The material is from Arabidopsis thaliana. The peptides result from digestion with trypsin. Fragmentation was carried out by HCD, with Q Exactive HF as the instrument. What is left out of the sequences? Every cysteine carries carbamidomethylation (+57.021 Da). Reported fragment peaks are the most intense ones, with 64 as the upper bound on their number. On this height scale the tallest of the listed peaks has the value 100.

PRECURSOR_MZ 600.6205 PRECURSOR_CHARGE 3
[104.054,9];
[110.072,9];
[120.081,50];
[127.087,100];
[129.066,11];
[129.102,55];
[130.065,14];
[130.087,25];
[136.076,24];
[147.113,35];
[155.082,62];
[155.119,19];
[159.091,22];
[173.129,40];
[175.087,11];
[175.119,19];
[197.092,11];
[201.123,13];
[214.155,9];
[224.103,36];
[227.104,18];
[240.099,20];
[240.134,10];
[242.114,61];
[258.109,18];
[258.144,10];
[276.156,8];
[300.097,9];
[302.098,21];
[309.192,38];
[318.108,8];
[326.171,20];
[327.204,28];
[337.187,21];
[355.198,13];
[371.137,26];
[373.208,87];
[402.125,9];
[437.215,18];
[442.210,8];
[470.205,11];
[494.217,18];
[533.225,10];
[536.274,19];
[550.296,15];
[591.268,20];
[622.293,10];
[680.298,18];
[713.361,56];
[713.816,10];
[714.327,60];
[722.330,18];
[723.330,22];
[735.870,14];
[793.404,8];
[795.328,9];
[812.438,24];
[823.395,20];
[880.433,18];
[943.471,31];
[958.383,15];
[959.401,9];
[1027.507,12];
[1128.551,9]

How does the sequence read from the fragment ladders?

From precursor m/z 600.6205 and charge 3+, the neutral mass comes to 1798.840 Da.

Take water plus a proton (19.018) as the start and read the y series from the C-terminus:
y1 147.113: +128.095 = K
y2 276.156: +129.043 = E
y3 373.208: +97.052 = P
y4 536.274: +163.066 = Y
y6 793.404: +257.130 = a gap that fits A + W, or E + K, or R + T (order open)
y7 880.433: +87.029 = S
y8 1027.507: +147.074 = F
y9 1128.551: +101.044 = T
Between the last y ion and the whole peptide (MH+): 671.30 = an unresolved gap

b series (read from the N-terminus; start 1.007, a proton):
b2 155.082: +154.075 = a gap that fits G + P (order open)
b3 242.114: +87.032 = S
b4 355.198: +113.084 = L/I

Joining the ladders at b 355.198 and y 1128.551: 317.11 = a gap that fits M + W (order open)

What the steps support is <gap 154.075>SL<gap 317.11>TFS<gap 257.130>YPEK; they leave the rest open. I and L are not distinguished.

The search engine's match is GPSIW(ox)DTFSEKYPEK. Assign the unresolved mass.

154.075 Da is GP, whose residues add up to 154.074.
317.11 Da is W(ox)D, whose residues add up to 317.101.
257.130 Da is EK, whose residues add up to 257.138.
Total: 1798.841 Da calculated, 1798.840 Da from the precursor.

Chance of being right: 90%
Marked peaks: imm F at 120.081 | a2 at 127.087 | y1-H2O at 129.102 | y1-NH3 at 130.087 | imm Y at 136.076 | y1 at 147.113 | b2 at 155.082 | imm W at 159.091 | int(SI-CO) at 173.129 | int(SI) at 201.123 | b3-H2O at 224.103 | int(PE) at 227.104 | b3 at 242.114 | y2-H2O at 258.144 | y2 at 276.156 | int(W(ox)D) at 318.108 | a4 at 327.204 | b4-H2O at 337.187 | b4 at 355.198 | y3 at 373.208 | y4 at 536.274 | y10 2+ at 622.293 | b12 2+ at 714.327 | y11 2+ at 723.330 | y6 at 793.404 | y13 2+ at 823.395 | y7 at 880.433 | y8 at 1027.507 | y9 at 1128.551